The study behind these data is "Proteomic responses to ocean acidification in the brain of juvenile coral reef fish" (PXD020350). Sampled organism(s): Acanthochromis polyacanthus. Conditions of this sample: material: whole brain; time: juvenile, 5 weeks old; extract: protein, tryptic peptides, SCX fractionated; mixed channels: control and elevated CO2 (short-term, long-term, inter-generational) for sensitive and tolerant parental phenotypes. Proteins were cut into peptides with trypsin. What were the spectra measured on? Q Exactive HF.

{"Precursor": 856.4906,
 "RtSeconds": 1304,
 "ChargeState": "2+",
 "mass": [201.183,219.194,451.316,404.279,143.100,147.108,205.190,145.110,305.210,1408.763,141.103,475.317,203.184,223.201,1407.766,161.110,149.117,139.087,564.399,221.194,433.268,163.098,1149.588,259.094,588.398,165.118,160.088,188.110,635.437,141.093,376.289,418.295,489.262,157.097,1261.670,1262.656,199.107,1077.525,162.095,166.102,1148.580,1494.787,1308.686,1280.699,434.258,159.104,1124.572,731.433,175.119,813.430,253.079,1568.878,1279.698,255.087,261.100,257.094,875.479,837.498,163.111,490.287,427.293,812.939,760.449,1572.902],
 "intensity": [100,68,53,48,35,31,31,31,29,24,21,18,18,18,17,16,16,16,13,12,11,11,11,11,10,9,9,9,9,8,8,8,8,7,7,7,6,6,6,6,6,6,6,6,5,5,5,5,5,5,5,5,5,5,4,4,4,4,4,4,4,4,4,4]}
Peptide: (itraq8)-VALGDDSDAIK(itraq8), 0.99
Modifications: an iTRAQ 8-plex tag on the N-terminus and an iTRAQ 8-plex tag on K11
Chemical formula: C60[13C]14H126N18[15N]2O25
Share of listed intensity explained: 26%
Bond coverage: 8 of 10
Protein match: Aspartate aminotransferase (A0A3Q1H9V7)
Taxon: Acanthochromis polyacanthus
Residues whose order the peaks leave open: G4-D5, S7-D8
Peak labels:
m/z 451.316: y1
m/z 564.399: y2
m/z 635.437: y3
m/z 837.498: y5
m/z 1124.572: y8
m/z 1308.686: y10
m/z 404.279: b1
m/z 475.317: b2
m/z 588.398: b3
m/z 760.449: b5
m/z 875.479: b6
m/z 1077.525: b8
m/z 1148.580: b9
m/z 1261.670: b10
m/z 376.289: a1
m/z 305.210: whole tag